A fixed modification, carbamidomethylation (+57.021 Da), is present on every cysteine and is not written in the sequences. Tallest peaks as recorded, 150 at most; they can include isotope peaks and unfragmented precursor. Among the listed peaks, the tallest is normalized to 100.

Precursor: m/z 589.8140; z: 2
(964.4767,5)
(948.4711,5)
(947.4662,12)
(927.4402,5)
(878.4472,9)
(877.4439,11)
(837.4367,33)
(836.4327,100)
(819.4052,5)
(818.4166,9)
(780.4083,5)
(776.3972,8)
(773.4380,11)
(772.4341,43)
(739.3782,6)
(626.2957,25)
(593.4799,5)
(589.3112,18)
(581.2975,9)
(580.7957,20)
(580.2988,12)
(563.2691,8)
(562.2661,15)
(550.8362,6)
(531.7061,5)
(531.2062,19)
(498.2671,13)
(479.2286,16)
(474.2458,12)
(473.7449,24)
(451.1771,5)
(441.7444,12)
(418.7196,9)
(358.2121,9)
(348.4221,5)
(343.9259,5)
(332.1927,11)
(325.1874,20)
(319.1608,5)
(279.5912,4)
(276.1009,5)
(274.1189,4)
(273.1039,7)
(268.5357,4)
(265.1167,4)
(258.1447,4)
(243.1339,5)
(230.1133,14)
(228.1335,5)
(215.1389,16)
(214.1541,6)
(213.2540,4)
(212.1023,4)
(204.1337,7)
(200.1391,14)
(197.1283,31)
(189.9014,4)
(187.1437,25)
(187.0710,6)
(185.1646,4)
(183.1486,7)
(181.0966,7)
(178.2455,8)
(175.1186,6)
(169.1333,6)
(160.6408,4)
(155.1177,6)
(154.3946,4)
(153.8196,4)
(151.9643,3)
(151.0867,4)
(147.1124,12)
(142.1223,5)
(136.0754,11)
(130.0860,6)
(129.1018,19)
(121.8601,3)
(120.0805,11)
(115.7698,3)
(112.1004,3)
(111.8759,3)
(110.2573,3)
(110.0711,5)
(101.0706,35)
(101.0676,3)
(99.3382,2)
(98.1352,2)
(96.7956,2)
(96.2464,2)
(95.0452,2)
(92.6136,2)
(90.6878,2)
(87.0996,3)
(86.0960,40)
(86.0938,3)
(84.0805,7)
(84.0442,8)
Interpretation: LTQPIFM[Oxidation]QGK, 99%
Mods: oxidation on M7
Error: -2.6 ppm
Intensity explained: 55%
Backbone bonds with an ion: 8 of 9
Observed mass: 1177.613 Da
Marked peaks:
84.0442: Imm-Q-NH3
84.0805: Imm-K-NH3
86.0960: Imm-L/I
87.0996: Imm-L/I isotope
101.0706: Imm-Q
120.0805: Imm-F
129.1018: y1-H2O
130.0860: y1-NH3
147.1124: y1
187.1437: a2
197.1283: b2-H2O
204.1337: y2
212.1023: int. TQ-H2O
215.1389: b2
230.1133: int. TQ
276.1009: int. M[Oxidation]Q
325.1874: b3-H2O
332.1927: y3
358.2121: int. PIF
418.7196: y7 2+
479.2286: y4
626.2957: y5
739.3782: y6
772.4341: y7-CH4SO
773.4380: y7-CH4SO isotope
819.4052: y7-NH3
836.4327: y7
837.4367: y7 isotope
947.4662: y8-NH3
948.4711: y8-NH3 isotope

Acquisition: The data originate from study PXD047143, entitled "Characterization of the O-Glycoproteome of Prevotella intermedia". The sample is from Prevotella intermedia ATCC 25611 = DSM 20706. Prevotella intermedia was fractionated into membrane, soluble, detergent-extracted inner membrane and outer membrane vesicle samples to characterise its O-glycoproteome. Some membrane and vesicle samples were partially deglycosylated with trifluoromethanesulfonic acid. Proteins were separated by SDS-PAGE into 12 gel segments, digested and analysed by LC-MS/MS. Sample conditions: strain: ATCC 25611. Digest: trypsin. Measured on Orbitrap Fusion Lumos.